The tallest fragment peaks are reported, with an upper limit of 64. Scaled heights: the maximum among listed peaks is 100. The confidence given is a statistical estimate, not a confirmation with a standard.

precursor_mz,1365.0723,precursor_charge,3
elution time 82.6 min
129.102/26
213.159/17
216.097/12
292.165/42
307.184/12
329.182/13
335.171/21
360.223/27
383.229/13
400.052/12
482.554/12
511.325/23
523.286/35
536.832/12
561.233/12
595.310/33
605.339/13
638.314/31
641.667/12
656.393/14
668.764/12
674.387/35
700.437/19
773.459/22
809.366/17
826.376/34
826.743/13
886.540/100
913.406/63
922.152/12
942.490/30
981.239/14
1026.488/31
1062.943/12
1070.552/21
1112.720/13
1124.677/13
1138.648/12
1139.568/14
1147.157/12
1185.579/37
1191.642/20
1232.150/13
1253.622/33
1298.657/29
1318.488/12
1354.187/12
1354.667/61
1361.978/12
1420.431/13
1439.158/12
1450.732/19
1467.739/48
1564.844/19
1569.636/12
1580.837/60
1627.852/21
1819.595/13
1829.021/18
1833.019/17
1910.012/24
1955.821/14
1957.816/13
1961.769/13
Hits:
#1 IVYKPVSVPGPTLETFVGADINTILITNLLSGMDYNVK at M+1	highly likely, 85%
#2 something else	less likely, 15%
Bond coverage: 14 of 37
Protein: Collagen alpha-1(XIV) chain (COL14A1, Q05707)
Position in protein: 861-898
Taxon: Homo sapiens
Observed mass: 4092.195 Da (M+1 peak)
Order taken from the database: I1-V2, Y3-V6, S7-V8, P9-I24, G32-M33, N36-K38
Peak assignments: 360.223 y3; 523.286 y4; 638.314 y5; 826.376 y7; 913.406 y8; 1026.488 y9; 1139.568 y10; 1253.622 y11; 1354.667 y12; 1467.739 y13; 1580.837 y14; 213.159 b2; 700.437 b6; 886.540 b8; 129.102 y1-H2O; 1450.732 y13-NH3; 1564.844 b15-NH3; 1191.642 b23-NH3^2+; 216.097 internal-NT; 292.165 internal-YK; 329.182 internal-INT; 383.229 internal-PVSV; 595.310 internal-PGPTLE

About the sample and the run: Sample origin: Homo sapiens. Conditions of this sample: clinical group: histologically normal; time: adult; material: testis; extract: SDS-PAGE gel protein fractionation; method: gel fractionation, LTQ Orbitrap Elite; fraction: 06. Digestion was done with trypsin. Spectra were acquired by HCD fragmentation.